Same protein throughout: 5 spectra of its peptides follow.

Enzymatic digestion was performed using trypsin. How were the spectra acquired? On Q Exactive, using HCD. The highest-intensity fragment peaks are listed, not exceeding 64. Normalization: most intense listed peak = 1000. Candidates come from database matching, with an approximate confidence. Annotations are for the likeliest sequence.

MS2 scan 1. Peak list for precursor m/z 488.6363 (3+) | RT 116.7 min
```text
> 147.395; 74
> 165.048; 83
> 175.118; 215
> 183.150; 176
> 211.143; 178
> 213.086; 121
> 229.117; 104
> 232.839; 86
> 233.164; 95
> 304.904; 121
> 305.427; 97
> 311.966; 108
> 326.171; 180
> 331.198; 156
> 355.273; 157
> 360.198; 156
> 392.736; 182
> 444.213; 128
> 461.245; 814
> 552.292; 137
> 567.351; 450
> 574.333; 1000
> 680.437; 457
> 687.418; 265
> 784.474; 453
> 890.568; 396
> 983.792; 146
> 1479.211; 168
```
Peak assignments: 175.118 (y1 +R), 360.198 (y3 +GQ), 461.245 (y4 +T), 574.333 (y5 +I), 687.418 (y6 +L), 784.474 (y7 +P), 392.736 (y7²⁺), 355.273 (b3 +KLL), 567.351 (b5 +PD), 680.437 (b6 +I), 890.568 (b8 +PL), 444.213 (y4-NH3), 183.150 (int(LP-CO)), 211.143 (int(LP)), 213.086 (int(PD)), 229.117 (int(DI)), 326.171 (int(LPD))
Sequence: KLLPDIPLITGQR (prob. 99%)

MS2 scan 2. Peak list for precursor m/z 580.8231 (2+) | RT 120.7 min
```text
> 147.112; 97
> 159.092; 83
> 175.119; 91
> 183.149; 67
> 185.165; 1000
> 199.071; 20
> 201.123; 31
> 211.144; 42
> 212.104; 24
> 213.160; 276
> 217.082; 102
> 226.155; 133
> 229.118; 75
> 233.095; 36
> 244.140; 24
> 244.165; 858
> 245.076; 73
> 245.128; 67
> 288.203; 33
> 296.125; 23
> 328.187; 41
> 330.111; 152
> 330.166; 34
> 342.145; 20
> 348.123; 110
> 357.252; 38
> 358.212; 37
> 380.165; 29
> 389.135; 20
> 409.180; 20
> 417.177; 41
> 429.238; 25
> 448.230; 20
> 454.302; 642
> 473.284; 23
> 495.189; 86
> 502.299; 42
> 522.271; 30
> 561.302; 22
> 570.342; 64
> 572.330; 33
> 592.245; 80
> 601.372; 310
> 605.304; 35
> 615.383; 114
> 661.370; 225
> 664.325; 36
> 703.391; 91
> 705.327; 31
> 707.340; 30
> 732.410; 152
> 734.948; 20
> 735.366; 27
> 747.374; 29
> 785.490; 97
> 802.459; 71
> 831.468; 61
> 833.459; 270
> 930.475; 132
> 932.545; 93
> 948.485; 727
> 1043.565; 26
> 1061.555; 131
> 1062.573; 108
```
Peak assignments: 147.112 (y1 +K), 244.165 (y2 +P), 357.252 (y3 +L), 454.302 (y4 +P), 601.372 (y5 +F), 732.410 (y6 +M), 833.459 (y7 +T), 948.485 (y8 +D), 213.160 (b2 +VL), 328.187 (b3 +D), 429.238 (b4 +T), 707.340 (b6 +MF), 226.155 (y2-H2O), 930.475 (y8-H2O), 1043.565 (y9-H2O), 185.165 (a2), 183.149 (int(PL-CO)), 199.071 (int(DT-H2O)), 201.123 (int(LD-CO)), 211.144 (int(PL)), 217.082 (int(DT)), 229.118 (int(LD)), 233.095 (int(TM)), 245.128 (int(FP)), 330.111 (int(DTM-H2O)), 330.166 (int(LDT)), 348.123 (int(DTM)), 358.212 (int(FPL)), 380.165 (int(TMF)), 495.189 (int(DTMF))
Sequence: VLDTMFPLPK (prob. 99%)

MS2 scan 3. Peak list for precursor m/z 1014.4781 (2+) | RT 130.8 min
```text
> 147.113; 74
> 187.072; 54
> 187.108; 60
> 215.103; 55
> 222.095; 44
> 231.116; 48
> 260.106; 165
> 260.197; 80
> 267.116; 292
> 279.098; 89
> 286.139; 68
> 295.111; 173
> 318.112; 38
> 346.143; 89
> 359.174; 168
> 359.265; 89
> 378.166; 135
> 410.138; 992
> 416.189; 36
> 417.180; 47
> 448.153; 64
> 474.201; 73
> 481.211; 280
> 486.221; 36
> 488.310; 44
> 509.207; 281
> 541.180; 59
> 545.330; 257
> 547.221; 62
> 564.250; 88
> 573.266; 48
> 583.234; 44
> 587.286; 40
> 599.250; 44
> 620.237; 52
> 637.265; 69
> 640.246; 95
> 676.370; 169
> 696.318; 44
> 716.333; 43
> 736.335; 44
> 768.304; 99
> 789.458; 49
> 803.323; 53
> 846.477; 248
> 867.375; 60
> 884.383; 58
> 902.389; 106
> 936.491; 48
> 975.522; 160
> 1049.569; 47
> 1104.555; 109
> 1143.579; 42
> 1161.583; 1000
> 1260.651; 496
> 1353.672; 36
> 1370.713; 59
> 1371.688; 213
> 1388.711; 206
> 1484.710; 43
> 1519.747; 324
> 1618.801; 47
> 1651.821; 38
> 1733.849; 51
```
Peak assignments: 147.113 (y1 +K), 260.197 (y2 +I), 359.265 (y3 +V), 488.310 (y4 +E), 545.330 (y5 +G), 676.370 (y6 +M), 789.458 (y7 +L), 846.477 (y8 +G), 975.522 (y9 +E), 1104.555 (y10 +E), 1161.583 (y11 +G), 1260.651 (y12 +V), 1388.711 (y13 +Q), 1519.747 (y14 +M), 1733.849 (y16 +DV), 295.111 (b2 +MY), 410.138 (b3 +D), 509.207 (b4 +V), 640.246 (b5 +M), 768.304 (b6 +Q), 867.375 (b7 +V), 1143.579 (y11-H2O), 1371.688 (y13-NH3), 267.116 (a2), 481.211 (a4), 187.072 (int(GE)), 187.108 (int(DV-CO)), 215.103 (int(DV)), 231.116 (int(VM)), 260.106 (int(MQ)), 279.098 (int(YD)), 286.139 (int(VGE)), 318.112 (int(MGE)), 346.143 (int(DVM)), 359.174 (int(VMQ)), 378.166 (int(YDV)), 417.180 (int(MGEV)), 474.201 (int(DVMQ))
Sequence: MYDVMQVGEEGLMGEVIK (prob. 99%)

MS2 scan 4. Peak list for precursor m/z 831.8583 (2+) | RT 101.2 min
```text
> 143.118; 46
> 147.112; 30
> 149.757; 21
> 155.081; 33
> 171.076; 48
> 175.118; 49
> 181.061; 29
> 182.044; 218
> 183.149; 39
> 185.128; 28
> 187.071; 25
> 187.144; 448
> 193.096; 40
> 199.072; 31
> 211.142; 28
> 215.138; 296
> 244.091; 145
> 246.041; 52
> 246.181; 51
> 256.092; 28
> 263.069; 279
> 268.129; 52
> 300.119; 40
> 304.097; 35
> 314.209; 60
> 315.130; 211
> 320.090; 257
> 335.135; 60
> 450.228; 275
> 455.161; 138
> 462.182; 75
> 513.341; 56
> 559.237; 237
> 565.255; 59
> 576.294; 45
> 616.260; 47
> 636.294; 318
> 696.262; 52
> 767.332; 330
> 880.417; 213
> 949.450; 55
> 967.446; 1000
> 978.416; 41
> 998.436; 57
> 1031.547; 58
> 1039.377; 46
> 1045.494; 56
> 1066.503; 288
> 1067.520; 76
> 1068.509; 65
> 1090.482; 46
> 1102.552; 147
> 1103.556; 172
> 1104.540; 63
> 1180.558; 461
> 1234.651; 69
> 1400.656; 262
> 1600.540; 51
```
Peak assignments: 175.118 (y1 +R), 450.228 (y4 +STS), 565.255 (y5 +D), 636.294 (y6 +A), 767.332 (y7 +M), 880.417 (y8 +L), 967.446 (y9 +S), 1180.558 (y11 +NV), 263.069 (b2 +DM(ox)), 320.090 (b3 +G), 696.262 (b6 +YNV), 199.072 (b2-CH4SO), 256.092 (b3-CH4SO), 187.071 (int(AD)), 335.135 (int(GYN))
Sequence: DM(ox)GYNVSLMADSTSR (prob. 99%)

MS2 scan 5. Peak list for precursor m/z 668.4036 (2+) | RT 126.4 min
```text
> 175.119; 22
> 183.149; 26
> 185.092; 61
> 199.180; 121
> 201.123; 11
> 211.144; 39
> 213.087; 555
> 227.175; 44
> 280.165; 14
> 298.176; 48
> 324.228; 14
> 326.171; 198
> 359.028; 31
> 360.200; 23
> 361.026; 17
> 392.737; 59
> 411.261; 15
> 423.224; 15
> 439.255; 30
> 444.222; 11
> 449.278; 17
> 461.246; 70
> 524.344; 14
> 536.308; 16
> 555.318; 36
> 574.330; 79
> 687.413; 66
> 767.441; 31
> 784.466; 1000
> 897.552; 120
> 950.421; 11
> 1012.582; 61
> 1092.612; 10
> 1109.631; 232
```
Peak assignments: 175.119 (y1 +R), 360.200 (y3 +GQ), 461.246 (y4 +T), 574.330 (y5 +I), 687.413 (y6 +L), 784.466 (y7 +P), 392.737 (y7²⁺), 897.552 (y8 +I), 449.278 (y8²⁺), 1012.582 (y9 +D), 1109.631 (y10 +P), 555.318 (y10²⁺), 227.175 (b2 +LL), 324.228 (b3 +P), 439.255 (b4 +D), 444.222 (y4-NH3), 767.441 (y7-NH3), 1092.612 (y10-NH3), 199.180 (a2), 411.261 (a4), 183.149 (int(LP-CO)), 185.092 (int(PD-CO)), 211.144 (int(LP)), 213.087 (int(PD)), 326.171 (int(LPD)), 423.224 (int(PDIP)), 536.308 (int(PDIPL))
Sequence: LLPDIPLITGQR (prob. 99%)

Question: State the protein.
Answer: A-type ATP synthase subunit A (atpA, R9T7U9, Methanomassiliicoccus intestinalis).

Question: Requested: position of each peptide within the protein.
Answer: MYDVMQVGEEGLMGEVIK (26-43), KLLPDIPLITGQR (198-210), LLPDIPLITGQR (199-210), VLDTMFPLPK (211-220), DMGYNVSLMADSTSR (315-329).

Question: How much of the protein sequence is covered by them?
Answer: 56/579 residues (10%).